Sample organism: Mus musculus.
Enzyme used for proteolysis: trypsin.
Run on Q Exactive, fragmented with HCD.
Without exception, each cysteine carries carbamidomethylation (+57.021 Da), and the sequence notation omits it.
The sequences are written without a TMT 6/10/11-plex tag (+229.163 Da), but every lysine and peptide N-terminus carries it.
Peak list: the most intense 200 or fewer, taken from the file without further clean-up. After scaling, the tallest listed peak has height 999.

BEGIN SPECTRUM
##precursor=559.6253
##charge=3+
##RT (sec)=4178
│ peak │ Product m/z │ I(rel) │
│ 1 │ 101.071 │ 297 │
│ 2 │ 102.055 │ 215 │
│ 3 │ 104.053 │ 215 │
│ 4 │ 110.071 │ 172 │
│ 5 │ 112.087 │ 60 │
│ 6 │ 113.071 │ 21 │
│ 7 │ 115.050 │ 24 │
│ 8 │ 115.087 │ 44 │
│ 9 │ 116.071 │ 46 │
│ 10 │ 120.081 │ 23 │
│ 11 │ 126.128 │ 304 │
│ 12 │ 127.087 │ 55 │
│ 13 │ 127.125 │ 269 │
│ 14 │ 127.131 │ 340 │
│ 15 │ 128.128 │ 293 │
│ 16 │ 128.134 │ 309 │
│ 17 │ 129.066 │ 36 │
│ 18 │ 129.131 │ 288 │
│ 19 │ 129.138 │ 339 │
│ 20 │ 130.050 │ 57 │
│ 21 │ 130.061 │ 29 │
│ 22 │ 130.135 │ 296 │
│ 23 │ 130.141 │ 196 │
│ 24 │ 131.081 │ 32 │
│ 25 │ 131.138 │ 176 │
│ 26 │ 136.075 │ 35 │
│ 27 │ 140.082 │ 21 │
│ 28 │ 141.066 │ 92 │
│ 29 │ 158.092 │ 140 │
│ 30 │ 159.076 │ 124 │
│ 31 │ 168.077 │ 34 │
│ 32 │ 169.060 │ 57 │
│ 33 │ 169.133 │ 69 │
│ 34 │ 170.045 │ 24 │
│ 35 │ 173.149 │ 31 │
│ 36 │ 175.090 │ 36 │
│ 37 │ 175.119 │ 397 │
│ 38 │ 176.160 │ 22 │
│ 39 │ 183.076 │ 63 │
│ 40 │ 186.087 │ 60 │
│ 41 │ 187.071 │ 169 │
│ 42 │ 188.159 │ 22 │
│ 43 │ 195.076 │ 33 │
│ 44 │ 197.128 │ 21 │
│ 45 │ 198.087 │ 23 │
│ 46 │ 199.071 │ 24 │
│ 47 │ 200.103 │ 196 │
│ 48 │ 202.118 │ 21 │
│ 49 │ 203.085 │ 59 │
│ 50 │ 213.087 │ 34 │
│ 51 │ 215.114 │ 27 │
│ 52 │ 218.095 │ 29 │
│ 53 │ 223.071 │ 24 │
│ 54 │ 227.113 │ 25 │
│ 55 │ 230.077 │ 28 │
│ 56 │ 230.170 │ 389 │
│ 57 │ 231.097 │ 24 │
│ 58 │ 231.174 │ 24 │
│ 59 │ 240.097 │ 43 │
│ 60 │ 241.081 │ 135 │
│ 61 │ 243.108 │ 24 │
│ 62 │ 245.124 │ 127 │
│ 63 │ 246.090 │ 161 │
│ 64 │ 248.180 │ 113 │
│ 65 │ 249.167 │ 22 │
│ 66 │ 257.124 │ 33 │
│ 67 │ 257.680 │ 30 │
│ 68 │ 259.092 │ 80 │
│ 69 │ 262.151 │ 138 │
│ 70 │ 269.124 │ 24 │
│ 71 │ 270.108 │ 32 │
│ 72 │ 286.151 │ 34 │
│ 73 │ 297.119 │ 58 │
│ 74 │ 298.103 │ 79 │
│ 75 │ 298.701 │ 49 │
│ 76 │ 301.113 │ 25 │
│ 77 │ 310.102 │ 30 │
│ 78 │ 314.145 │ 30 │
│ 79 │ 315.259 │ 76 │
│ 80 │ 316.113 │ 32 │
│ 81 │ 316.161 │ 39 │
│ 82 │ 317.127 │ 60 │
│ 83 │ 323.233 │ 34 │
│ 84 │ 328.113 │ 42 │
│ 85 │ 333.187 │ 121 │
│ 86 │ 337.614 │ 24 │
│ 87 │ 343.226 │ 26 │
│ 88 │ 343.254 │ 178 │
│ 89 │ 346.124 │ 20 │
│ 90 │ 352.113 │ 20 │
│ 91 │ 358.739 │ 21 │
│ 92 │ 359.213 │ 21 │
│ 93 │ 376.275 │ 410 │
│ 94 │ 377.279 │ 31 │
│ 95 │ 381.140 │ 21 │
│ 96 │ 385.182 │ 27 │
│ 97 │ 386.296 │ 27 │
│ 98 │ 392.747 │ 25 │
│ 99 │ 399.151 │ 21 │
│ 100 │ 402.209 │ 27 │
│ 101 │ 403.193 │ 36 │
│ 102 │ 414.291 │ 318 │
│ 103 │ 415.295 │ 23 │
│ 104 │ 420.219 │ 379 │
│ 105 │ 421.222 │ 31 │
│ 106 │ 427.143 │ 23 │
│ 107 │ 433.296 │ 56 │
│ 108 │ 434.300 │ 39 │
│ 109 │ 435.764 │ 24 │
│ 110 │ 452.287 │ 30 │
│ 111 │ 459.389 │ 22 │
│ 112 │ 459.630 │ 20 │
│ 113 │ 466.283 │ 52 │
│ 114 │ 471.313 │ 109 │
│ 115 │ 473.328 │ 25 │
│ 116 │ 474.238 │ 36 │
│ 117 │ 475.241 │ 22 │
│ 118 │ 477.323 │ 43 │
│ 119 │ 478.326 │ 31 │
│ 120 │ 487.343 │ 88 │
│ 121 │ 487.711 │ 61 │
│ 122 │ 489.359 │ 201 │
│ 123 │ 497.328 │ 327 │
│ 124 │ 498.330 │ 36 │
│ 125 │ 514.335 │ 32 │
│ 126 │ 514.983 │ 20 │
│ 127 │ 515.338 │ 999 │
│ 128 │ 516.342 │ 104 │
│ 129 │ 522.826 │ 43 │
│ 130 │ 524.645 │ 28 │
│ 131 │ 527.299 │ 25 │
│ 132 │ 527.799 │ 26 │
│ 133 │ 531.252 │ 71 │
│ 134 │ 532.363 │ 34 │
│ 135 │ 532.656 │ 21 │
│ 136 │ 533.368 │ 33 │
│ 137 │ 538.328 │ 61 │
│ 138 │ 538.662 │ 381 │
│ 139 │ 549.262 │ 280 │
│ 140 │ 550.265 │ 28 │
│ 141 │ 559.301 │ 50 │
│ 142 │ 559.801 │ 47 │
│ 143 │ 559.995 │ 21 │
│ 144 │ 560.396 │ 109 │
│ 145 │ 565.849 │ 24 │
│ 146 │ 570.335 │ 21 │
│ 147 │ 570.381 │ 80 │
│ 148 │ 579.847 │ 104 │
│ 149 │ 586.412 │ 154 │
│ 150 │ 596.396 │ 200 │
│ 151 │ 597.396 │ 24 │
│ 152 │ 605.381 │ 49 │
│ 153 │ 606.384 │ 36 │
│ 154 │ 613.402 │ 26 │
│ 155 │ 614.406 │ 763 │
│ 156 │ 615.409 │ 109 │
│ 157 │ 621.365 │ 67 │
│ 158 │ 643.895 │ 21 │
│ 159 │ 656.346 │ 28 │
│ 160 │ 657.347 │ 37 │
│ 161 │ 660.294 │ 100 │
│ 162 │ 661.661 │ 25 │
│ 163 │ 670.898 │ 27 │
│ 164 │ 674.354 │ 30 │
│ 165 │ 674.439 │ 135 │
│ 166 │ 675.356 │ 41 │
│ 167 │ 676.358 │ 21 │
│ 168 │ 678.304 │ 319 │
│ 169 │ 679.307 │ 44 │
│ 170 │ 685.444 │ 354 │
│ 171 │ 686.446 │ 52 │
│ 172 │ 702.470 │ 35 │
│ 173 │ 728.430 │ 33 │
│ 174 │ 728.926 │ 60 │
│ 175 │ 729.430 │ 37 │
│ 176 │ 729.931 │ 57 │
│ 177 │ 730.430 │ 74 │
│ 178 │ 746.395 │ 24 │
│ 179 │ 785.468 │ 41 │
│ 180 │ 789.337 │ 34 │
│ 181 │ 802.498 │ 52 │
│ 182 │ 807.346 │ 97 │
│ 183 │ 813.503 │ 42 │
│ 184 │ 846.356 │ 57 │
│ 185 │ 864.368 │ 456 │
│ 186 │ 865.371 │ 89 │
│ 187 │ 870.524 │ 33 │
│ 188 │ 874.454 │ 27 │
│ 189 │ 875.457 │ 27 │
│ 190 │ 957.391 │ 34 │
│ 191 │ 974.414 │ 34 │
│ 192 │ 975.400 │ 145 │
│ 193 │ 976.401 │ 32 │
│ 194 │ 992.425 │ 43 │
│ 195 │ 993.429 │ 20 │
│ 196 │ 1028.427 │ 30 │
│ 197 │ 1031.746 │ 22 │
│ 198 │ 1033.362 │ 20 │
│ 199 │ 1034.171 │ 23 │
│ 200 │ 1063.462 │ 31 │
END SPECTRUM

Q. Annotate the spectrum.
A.
175.12	y1 +R
262.15	y2 +S
333.19	y3 +A
420.22	y4 +S
549.26	y5 +E
678.30	y6 +E
807.35	y7 +E
864.37	y8 +G
992.43	y9 +Q
1063.46	y10 +A
343.25	b1 +L
414.29	b2 +A
515.34	b3 +T
614.41	b4 +V
685.44	b5 +A
813.50	b6 +Q
870.52	b7 +G
158.09	y1-NH3
245.12	y2-NH3
316.16	y3-NH3
402.21	y4-H2O
403.19	y4-NH3
531.25	y5-H2O
660.29	y6-H2O
789.34	y7-H2O
846.36	y8-H2O
974.41	y9-H2O
975.40	y9-NH3
487.71	y9-H2O²⁺
497.33	b3-H2O
596.40	b4-H2O
315.26	a1
386.30	a2
487.34	a3
586.41	a4
131.08	internal SA-CO
141.07	internal SA-H2O
159.08	internal SA
169.06	internal GE-H2O
186.09	internal QG
187.07	internal GE
200.10	internal AQ
231.10	internal EE-CO
241.08	internal EE-H2O
257.12	internal AQG
259.09	internal EE
298.10	internal GEE-H2O
316.11	internal GEE
328.11	internal EES-H2O
346.12	internal EES
101.07	imm Q
102.06	imm E
112.09	imm R-NH3
230.17	whole tag
126.13	reporter ion
127.13	reporter ion
127.13	reporter ion
128.13	reporter ion
128.13	reporter ion
129.13	reporter ion
129.14	reporter ion
130.14	reporter ion
130.14	reporter ion
131.14	reporter ion
231.17	whole tag isotope
415.30	b2 isotope
421.22	y4 isotope
498.33	b3-H2O isotope
516.34	b3 isotope
550.27	y5 isotope
597.40	b4-H2O isotope
615.41	b4 isotope
679.31	y6 isotope
686.45	b5 isotope
865.37	y8 isotope
976.40	y9-NH3 isotope
993.43	y9 isotope

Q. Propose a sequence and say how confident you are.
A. LATVAQGEEESASR, firm, 99%

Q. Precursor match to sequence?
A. Taking 559.6266 as the calculated m/z, the error equals -2.3 ppm.

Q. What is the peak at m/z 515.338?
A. m/z 515.338 is due to b3, that is, the first 3 residues (LAT), charge 1+.

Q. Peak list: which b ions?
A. b1, b2, b3, b4, b5, b6 and b7.

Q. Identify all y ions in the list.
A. y1, y2, y3, y4, y5, y6, y7, y8, y9 and y10.